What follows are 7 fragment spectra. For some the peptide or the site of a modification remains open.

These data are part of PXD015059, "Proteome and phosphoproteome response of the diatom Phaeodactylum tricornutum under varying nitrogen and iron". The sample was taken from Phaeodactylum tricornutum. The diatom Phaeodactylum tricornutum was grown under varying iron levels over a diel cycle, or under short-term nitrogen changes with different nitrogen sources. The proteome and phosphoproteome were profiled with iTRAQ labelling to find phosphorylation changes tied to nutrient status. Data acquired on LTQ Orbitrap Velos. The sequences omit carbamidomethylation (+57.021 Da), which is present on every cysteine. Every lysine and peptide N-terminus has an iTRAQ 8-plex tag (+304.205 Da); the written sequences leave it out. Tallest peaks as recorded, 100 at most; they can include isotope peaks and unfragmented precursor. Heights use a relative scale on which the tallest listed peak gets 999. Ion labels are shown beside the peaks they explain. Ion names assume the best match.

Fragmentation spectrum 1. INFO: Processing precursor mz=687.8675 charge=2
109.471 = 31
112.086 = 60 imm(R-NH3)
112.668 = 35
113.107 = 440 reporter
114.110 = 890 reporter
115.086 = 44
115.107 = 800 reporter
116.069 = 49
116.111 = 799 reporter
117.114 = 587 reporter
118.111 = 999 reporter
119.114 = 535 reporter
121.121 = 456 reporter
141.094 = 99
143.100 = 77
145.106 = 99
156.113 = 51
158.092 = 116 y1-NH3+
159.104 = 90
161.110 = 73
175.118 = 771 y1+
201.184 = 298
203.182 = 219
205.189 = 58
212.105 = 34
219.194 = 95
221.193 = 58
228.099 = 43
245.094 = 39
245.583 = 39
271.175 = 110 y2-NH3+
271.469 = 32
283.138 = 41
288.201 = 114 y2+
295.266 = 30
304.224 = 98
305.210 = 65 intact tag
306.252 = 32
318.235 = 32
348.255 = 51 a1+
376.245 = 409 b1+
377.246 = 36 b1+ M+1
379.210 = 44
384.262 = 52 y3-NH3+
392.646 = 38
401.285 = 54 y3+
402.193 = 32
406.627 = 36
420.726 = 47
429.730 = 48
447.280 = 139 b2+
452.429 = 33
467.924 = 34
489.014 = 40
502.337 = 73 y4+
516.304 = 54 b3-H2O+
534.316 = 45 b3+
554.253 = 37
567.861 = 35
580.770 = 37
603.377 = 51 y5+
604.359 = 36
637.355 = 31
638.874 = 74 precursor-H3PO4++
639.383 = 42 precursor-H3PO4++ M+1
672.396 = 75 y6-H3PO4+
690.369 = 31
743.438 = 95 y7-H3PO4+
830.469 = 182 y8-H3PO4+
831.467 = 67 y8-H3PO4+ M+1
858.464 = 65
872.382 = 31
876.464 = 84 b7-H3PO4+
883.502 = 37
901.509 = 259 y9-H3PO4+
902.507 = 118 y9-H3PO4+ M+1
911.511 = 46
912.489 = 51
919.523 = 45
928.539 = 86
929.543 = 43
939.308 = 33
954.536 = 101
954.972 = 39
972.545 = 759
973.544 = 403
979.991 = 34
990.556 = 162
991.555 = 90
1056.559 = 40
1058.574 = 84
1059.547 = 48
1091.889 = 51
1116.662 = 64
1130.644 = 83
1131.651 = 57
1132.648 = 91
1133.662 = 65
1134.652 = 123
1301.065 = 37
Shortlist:
* AASAS(ph)TTLLR: 0.90
* AASAST(ph)TLLR: 0.05
Matched intensity: 63%; Cleavages seen: 8 of 9

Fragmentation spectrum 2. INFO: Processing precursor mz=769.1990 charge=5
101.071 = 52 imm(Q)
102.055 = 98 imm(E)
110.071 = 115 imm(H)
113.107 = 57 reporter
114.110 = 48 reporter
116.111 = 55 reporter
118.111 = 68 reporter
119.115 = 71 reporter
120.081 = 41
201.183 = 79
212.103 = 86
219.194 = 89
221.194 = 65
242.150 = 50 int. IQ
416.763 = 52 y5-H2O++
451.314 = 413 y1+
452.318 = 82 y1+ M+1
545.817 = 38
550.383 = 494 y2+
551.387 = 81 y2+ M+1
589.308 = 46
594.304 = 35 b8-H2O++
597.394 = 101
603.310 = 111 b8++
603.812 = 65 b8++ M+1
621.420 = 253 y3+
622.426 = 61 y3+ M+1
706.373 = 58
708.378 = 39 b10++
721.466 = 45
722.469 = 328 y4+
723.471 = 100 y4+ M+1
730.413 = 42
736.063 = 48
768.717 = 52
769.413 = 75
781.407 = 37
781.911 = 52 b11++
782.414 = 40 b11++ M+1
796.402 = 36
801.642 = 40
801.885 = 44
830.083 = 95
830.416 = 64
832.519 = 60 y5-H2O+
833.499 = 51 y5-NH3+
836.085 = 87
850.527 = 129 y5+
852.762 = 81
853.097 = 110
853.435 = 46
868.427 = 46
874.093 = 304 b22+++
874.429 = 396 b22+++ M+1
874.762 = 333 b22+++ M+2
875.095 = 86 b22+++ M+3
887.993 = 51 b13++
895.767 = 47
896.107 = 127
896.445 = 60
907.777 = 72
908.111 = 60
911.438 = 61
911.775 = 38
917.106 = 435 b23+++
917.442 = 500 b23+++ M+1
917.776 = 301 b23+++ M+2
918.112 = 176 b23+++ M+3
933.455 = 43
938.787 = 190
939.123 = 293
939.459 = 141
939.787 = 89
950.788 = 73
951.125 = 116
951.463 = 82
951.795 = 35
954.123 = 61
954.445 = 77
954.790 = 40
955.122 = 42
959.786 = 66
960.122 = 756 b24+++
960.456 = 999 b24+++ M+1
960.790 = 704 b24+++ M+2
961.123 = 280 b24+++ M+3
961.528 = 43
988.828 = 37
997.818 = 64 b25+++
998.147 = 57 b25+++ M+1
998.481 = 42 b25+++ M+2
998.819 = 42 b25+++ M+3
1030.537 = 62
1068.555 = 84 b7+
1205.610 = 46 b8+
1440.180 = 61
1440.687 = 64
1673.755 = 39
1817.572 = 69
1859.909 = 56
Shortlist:
* M(ox)IDSSLTHPLFLVM(ox)HGGSGSTDEEIQTAVK selected as M+1: 0.99
Matched intensity: 70%; Cleavages seen: 13 of 29

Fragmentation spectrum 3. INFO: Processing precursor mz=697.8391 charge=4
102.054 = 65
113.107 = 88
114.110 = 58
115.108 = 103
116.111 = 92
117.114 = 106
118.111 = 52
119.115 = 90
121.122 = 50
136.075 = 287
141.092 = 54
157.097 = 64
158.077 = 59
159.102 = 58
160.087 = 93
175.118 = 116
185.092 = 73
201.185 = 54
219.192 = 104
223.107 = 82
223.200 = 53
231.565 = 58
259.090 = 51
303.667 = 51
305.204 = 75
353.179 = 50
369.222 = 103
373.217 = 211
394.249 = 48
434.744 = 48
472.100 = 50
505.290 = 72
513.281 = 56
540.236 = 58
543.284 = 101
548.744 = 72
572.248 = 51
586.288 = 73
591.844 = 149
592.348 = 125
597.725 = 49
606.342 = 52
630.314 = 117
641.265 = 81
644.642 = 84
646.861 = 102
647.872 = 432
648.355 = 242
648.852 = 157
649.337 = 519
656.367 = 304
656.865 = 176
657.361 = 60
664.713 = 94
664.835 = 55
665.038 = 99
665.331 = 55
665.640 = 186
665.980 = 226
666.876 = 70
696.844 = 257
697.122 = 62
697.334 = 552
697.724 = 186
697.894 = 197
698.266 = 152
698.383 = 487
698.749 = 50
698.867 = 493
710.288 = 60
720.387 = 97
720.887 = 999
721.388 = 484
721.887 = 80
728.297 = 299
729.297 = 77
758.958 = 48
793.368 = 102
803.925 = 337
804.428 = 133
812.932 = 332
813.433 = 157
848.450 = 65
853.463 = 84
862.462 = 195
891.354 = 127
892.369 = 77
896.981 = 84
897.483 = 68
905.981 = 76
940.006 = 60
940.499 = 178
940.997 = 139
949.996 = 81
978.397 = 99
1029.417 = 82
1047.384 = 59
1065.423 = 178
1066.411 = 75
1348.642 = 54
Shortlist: unknown

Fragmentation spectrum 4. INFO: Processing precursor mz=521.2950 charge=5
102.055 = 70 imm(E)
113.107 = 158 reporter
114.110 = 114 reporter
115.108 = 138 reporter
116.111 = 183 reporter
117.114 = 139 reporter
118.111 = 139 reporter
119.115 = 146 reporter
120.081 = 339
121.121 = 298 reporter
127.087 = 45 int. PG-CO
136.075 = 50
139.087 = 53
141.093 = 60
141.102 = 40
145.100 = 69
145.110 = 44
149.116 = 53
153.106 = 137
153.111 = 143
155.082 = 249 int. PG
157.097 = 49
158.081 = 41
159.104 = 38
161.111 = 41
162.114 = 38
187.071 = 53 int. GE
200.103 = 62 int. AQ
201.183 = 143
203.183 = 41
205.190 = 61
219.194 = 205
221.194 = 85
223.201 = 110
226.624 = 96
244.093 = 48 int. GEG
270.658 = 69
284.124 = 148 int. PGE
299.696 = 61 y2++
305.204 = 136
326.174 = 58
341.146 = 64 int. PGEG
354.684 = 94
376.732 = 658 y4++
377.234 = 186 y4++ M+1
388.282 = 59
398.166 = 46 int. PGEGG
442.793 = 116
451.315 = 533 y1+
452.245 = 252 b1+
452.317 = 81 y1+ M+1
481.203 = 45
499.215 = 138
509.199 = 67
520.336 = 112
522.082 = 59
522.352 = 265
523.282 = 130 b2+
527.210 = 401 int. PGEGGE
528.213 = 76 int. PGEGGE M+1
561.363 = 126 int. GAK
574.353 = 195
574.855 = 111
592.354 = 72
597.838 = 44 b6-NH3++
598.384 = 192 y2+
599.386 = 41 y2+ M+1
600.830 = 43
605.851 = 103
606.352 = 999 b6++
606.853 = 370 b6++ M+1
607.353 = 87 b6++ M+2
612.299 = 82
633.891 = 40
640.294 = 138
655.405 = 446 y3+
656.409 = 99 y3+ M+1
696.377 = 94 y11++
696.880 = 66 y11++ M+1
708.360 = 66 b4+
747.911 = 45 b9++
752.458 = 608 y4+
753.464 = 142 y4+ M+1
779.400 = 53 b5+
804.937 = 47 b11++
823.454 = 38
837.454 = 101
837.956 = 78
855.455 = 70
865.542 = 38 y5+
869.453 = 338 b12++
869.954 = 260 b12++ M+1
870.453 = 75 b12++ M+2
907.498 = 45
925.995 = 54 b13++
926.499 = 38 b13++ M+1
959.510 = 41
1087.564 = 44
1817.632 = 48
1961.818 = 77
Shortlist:
* M(ox)AQGAKPGEGGELPGFK: 0.99
Matched intensity: 66%; Cleavages seen: 12 of 16

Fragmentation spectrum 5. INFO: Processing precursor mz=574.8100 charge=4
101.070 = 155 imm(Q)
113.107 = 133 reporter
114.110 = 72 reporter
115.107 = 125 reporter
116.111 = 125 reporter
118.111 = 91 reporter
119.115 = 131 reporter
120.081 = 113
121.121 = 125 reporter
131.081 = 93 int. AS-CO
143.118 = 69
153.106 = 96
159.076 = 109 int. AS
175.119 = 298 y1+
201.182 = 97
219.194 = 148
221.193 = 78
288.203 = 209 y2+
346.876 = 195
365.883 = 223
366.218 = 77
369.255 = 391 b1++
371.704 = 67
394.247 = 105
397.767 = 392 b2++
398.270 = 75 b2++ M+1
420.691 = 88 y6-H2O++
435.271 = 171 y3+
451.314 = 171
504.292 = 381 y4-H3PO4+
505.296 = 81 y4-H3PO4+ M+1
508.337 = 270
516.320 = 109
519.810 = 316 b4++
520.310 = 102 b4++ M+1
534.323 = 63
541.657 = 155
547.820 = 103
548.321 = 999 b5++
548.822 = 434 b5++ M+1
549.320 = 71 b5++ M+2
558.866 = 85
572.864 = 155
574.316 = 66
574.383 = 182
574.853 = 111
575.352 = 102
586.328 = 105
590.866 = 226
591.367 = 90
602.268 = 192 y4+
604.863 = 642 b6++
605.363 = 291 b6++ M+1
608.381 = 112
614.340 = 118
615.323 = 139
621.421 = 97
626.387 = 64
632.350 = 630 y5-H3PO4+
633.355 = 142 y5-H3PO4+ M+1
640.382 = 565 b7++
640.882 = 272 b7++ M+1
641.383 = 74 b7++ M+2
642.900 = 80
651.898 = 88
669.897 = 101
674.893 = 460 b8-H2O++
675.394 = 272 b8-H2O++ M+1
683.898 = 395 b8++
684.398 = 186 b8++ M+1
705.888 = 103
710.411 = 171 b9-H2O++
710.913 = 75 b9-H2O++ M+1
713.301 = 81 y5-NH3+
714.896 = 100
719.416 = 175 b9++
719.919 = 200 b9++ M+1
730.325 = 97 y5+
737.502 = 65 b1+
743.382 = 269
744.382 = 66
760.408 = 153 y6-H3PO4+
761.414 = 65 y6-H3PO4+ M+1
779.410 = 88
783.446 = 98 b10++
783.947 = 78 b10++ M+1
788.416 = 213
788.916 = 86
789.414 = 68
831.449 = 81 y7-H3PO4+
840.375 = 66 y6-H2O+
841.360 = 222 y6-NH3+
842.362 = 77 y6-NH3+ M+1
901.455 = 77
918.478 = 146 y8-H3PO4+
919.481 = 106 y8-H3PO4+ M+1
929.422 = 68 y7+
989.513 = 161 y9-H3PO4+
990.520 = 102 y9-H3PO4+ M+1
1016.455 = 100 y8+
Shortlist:
* KGPM(ox)GLASAQQS(ph)FLR selected as M+1: 0.85
* KGP(ox)MGLASAQQS(ph)FLR selected as M+1: 0.15
Matched intensity: 69%; Cleavages seen: 13 of 14

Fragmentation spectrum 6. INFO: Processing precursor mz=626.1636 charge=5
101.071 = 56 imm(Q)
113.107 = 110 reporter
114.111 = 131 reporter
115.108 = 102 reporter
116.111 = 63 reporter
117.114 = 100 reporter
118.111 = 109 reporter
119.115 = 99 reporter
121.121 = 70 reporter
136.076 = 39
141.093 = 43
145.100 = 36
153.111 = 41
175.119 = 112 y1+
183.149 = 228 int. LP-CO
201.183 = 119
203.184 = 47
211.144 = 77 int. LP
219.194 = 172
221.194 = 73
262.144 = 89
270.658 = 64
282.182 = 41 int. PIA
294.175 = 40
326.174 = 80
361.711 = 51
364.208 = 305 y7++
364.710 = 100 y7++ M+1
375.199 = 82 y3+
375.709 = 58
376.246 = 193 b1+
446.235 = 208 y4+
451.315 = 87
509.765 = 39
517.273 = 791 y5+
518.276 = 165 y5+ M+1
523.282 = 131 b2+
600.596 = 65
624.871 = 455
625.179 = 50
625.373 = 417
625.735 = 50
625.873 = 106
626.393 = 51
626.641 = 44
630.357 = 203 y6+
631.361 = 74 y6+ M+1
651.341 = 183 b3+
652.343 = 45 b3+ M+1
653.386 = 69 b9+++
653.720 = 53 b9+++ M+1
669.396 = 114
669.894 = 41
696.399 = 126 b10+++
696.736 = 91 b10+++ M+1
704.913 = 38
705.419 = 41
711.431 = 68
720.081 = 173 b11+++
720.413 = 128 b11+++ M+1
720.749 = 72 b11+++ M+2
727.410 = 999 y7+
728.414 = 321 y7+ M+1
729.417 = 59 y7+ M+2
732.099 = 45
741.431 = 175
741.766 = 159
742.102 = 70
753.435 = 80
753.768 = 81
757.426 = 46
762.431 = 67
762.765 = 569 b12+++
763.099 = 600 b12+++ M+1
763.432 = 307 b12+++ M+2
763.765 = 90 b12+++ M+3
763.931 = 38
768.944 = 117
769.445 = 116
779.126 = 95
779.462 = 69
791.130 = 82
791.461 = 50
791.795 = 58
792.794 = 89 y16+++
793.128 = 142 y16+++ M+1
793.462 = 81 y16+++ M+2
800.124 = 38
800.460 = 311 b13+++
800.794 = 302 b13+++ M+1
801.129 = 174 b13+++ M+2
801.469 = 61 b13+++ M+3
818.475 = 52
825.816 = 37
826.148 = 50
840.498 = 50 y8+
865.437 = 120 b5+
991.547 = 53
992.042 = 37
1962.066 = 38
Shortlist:
* AM(ox)QVDIKDKEAQLPIAAAER selected as M+1: 0.99
Matched intensity: 67%; Cleavages seen: 15 of 19

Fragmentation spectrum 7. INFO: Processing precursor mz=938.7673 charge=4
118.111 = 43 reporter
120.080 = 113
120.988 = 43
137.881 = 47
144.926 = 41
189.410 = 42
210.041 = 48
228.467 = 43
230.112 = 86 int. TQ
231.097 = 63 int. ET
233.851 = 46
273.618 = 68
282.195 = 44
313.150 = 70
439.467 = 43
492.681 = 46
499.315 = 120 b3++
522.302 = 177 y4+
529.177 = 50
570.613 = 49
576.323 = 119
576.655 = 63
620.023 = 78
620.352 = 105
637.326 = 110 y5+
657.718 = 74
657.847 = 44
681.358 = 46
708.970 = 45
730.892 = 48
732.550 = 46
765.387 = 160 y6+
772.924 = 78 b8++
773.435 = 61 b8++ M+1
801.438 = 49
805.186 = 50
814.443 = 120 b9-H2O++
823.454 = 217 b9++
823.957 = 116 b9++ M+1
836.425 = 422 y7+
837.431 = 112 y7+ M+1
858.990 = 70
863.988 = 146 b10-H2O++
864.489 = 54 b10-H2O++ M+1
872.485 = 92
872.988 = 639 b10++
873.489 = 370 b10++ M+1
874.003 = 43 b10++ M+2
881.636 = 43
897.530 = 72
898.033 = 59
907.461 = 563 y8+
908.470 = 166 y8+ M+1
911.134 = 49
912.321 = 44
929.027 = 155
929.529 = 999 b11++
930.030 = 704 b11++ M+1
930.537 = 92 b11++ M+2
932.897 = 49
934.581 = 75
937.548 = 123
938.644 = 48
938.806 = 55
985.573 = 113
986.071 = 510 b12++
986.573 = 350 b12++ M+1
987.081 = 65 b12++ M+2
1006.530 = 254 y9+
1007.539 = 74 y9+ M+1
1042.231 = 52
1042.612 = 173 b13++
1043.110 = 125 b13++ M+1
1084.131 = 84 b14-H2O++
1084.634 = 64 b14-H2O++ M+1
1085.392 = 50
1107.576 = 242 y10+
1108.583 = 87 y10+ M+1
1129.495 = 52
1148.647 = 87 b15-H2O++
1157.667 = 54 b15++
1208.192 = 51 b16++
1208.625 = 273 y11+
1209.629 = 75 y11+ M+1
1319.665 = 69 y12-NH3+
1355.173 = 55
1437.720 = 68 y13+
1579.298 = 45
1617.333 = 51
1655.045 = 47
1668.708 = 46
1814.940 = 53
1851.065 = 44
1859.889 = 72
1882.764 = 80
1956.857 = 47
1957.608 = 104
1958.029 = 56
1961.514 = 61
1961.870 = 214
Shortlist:
* M(ox)LKPYSAETVLLLTETQTTVAAQDYAIR selected as M+1: 0.98
Matched intensity: 69%; Cleavages seen: 17 of 27